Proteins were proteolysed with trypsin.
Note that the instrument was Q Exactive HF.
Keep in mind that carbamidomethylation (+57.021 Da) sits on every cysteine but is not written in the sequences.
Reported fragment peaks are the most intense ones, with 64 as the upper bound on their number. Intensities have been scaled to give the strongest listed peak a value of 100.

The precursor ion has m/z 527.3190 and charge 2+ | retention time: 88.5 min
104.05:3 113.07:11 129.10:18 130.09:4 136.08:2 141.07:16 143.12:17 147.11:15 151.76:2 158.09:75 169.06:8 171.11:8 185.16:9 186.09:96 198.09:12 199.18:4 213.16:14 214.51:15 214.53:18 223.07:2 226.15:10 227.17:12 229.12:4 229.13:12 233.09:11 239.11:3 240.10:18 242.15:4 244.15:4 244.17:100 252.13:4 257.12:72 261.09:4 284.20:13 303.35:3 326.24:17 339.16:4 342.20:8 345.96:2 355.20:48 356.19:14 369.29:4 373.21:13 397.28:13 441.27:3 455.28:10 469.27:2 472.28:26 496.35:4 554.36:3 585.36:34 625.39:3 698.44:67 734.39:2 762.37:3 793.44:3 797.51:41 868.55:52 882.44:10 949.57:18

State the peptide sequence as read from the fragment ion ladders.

The 2+ precursor at m/z 527.3190 corresponds to a neutral mass of 1052.623 Da.

Starting from water plus a proton (19.018), the y series reads from the C-terminus:
y1 147.11: +128.09 = K
y2 244.17: +97.06 = P
y3 373.21: +129.04 = E
y4 472.28: +99.07 = V
y5 585.36: +113.08 = L/I
y6 698.44: +113.08 = L/I
y7 797.51: +99.07 = V
y8 868.55: +71.04 = A
Beyond the last y ion, up to the whole peptide (MH+): 185.08 = perhaps A + N, or G + Q (order unknown)

b ions: N-terminus first, starting mass one proton (1.007):
b2 186.09: +185.08 = perhaps A + N, or G + Q (order unknown)
b3 257.12: +71.03 = A
b4 356.19: +99.07 = V
b5 469.27: +113.08 = L/I

The steps fix <185.08>AVLLVEPK, where a mass stands for residues that they leave open. Leu and Ile weigh the same, so both are written L.

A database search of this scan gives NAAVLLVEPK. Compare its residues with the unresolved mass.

Gap 185.08 -> NA (185.080)
The whole peptide comes to 1052.623 Da, against 1052.623 measured.

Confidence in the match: 99%
Assignments: y1 +K 147.11 | y2 +P 244.17 | y3 +E 373.21 | y4 +V 472.28 | y5 +L 585.36 | y6 +L 698.44 | y7 +V 797.51 | y8 +A 868.55 | b2 +NA 186.09 | b3 +A 257.12 | b4 +V 356.19 | b5 +L 469.27 | y1-H2O 129.10 | y1-NH3 130.09 | y2-H2O 226.15 | y3-H2O 355.20 | b2-NH3 169.06 | b3-H2O 239.11 | b3-NH3 240.10 | b4-NH3 339.16 | b8-NH3 793.44 | a2 158.09 | a3 229.13 | int(AV-CO) 143.12 | int(AV) 171.11 | int(VL-CO) 185.16 | int(LL-CO) 199.18 | int(VL) 213.16 | int(LL) 227.17 | int(VE) 229.12 | int(AAV) 242.15 | int(AVL) 284.20 | int(VLL) 326.24 | int(LVE) 342.20 | int(AVLL) 397.28 | int(LLVE) 455.28